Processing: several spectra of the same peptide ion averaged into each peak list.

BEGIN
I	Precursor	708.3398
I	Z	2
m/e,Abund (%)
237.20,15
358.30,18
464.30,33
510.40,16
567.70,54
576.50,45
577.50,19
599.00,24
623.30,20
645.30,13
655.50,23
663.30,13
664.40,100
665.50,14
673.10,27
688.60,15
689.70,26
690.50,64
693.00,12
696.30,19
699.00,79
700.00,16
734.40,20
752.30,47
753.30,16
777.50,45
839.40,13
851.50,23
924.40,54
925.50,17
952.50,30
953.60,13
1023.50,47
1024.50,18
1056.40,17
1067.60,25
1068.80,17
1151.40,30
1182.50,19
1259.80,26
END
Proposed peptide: TYQVM[Oxidation]ISIDDSK
ID confidence: confident
Modifications: oxidation on M5
Molecular formula: C60H98N14O23S
Intensity explained: 60%
Fragment annotation: 237.20 a2, 464.30 y4, 576.50 y10++, 664.40 y6, 665.50 y6 iso1, 699.00 precursor-H2O++, 734.40 b6-H2O, 752.30 b6, 753.30 b6 iso1, 777.50 y7, 839.40 b7, 924.40 y8, 925.50 y8 iso1, 952.50 b8, 953.60 b8 iso1, 1023.50 y9, 1024.50 y9 iso1, 1067.60 b9, 1151.40 y10, 1182.50 b10

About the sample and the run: Sample species: Schizosaccharomyces pombe. The technique used to fragment the peptides was CID. Fragments were measured at unit resolution, so match them within 0.5 m/z.